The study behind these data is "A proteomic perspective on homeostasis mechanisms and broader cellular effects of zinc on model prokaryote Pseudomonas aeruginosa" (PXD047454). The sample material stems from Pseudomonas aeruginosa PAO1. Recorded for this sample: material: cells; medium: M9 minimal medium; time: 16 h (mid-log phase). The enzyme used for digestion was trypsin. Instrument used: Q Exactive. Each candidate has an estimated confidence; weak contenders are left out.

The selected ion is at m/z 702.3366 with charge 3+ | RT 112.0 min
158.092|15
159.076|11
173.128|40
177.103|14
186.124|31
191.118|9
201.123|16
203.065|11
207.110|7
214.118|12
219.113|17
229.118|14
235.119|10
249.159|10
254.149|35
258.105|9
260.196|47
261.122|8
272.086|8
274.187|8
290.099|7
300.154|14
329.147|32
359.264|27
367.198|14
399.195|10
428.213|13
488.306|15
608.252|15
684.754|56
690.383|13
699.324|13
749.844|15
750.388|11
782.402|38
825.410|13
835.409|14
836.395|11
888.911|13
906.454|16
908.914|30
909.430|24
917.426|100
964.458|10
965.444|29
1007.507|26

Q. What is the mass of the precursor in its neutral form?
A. Take the m/z, subtract 1.00728, multiply what remains by 3, and you get 2103.988 Da.

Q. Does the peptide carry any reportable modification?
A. Negative.

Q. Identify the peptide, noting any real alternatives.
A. ASIGFNQQDHTTDAMEVIK (almost certain, 99%)

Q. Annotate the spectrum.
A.
- b2, 159.076
- SI-CO internal, 173.128
- SI internal, 201.123
- EV internal, 229.118
- b3-H2O, 254.149
- y2, 260.196
- y3, 359.264
- y4, 488.306
- y6, 690.383
- y13-NH3^2+, 749.844
- y15^2+, 888.911
- y8, 906.454
- y16-NH3^2+, 908.914
- y16^2+, 917.426
- y17-NH3^2+, 965.444
- y9, 1007.507

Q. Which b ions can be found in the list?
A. b2.